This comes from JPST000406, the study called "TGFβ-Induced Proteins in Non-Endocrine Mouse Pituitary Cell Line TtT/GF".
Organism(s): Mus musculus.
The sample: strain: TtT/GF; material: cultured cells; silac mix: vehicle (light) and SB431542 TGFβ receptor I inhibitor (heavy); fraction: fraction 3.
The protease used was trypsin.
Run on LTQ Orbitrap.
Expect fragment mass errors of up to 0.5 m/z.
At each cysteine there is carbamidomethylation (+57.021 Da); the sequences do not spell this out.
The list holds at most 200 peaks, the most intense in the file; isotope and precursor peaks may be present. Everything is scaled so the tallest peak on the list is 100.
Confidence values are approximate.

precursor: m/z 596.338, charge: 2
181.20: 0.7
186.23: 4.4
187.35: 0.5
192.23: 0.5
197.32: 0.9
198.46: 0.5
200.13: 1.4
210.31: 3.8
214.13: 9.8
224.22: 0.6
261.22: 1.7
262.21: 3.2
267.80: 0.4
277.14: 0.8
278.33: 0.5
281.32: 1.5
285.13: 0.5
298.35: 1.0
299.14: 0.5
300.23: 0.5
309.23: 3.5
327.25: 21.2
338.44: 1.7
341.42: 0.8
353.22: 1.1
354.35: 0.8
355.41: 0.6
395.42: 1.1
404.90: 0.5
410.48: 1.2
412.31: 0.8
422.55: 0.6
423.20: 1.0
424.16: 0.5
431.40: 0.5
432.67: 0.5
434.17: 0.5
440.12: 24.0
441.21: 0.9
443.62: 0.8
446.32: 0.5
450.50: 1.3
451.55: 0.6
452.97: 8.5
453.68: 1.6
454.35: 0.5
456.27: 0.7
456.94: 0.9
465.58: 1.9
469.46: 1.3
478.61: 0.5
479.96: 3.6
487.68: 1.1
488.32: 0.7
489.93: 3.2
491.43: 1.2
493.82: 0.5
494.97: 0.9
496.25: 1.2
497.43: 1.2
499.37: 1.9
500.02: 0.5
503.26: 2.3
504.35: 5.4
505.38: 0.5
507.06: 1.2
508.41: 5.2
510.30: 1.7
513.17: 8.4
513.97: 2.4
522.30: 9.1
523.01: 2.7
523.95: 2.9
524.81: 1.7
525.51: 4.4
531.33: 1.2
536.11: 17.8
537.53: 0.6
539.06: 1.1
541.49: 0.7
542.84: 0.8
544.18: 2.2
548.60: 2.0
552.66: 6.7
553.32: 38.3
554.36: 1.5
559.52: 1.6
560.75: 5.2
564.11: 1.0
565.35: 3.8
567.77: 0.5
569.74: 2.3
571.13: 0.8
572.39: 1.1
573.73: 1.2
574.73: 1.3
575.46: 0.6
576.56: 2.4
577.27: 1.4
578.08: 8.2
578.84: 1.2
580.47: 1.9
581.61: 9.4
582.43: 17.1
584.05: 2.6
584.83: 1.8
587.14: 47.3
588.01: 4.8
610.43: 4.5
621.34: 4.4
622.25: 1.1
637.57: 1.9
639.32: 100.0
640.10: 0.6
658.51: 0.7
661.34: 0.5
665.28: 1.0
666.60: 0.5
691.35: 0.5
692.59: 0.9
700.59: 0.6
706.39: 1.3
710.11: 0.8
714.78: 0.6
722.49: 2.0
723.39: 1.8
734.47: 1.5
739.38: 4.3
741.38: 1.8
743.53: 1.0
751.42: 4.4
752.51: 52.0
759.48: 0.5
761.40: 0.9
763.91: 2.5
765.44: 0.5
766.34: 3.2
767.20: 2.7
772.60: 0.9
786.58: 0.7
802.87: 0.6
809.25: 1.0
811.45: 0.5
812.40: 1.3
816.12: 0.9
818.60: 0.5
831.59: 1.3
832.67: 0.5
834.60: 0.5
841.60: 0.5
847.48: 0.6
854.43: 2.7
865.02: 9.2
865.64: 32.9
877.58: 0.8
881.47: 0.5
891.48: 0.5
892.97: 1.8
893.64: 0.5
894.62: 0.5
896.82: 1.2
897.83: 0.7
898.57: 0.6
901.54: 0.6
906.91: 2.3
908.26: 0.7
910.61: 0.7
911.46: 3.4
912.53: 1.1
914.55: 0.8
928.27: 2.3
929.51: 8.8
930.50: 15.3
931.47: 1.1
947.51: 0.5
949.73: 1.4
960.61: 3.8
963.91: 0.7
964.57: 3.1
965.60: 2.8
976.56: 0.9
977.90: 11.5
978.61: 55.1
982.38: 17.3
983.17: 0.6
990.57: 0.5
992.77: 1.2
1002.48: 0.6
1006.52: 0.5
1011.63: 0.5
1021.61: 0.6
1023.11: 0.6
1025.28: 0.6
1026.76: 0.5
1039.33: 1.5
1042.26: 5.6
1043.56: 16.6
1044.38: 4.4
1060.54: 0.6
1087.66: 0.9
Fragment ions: 210.31 (y2 +GK(+6)), 452.97 (y5 +DGA), 582.43 (y6 +E), 639.32 (y7 +G), 752.51 (y8 +L), 865.64 (y9 +L), 978.61 (y10 +L), 489.93 (y10++), 214.13 (b2 +NV), 327.25 (b3 +L), 440.12 (b4 +L), 553.32 (b5 +L), 610.43 (b6 +G), 739.38 (b7 +E), 854.43 (b8 +D), 911.46 (b9 +G), 982.38 (b10 +A), 565.35 (y6-NH3), 621.34 (y7-H2O), 960.61 (y10-H2O), 309.23 (b3-H2O), 722.49 (b7-NH3), 964.57 (b10-H2O), 186.23 (a2), 525.51 (a5), 587.14 (precursor-H2O++), 441.21 (b4 13C), 554.36 (b5 13C), 622.25 (y7-H2O 13C), 912.53 (b9 13C)
Best match: NVLLLGEDGAGK(+6)
Probability correct: 99%
PTMs: a heavy SILAC label on K12 | Chemical formula: C45[13C]6H88N14O18 | Matched intensity: 60% | Bonds covered: 9 of 11 | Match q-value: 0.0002 | Protein's organism: Mus musculus